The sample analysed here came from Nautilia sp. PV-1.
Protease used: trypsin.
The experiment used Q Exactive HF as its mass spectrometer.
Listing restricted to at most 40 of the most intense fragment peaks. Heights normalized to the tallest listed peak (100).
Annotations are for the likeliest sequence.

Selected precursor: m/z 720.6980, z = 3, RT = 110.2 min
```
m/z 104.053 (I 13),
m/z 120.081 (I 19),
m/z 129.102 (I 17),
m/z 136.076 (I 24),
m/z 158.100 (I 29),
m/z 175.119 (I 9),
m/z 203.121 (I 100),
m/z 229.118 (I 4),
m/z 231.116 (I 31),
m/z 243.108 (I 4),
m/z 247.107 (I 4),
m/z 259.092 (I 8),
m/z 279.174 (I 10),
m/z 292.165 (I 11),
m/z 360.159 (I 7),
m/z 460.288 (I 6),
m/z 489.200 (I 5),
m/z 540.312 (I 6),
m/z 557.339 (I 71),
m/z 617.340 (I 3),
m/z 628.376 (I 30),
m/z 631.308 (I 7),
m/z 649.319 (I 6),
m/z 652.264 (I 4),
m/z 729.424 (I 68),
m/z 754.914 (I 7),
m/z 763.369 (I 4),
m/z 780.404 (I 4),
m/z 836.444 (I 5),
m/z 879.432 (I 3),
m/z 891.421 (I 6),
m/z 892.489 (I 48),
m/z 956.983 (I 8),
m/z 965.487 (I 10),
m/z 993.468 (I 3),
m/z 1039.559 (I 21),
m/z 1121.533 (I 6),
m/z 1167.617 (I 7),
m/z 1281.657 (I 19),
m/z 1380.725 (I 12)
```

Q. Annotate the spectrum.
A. 104.053 (imm M), 120.081 (imm F), 136.076 (imm Y), 175.119 (y1), 203.121 (a2), 229.118 (VE internal), 231.116 (b2), 243.108 (NQ internal), 259.092 (EE internal), 279.174 (y5 2+), 292.165 (YK internal), 360.159 (b3), 460.288 (y4), 489.200 (b4), 540.312 (y5-NH3), 557.339 (y5), 628.376 (y6), 652.264 (b5), 729.424 (y7), 754.914 (y13 2+), 836.444 (y14 2+), 879.432 (b7), 892.489 (y8), 956.983 (y16-NH3 2+), 965.487 (y16 2+), 993.468 (b8), 1039.559 (y9), 1121.533 (b9), 1167.617 (y10), 1281.657 (y11), 1380.725 (y12)

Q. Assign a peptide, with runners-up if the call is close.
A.
  MVEEYKVNQFYTAPTAIR	99%

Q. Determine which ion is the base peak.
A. For m/z 203.121, the assignment is a2: the first 2 residues (MV), charge 1+, minus CO.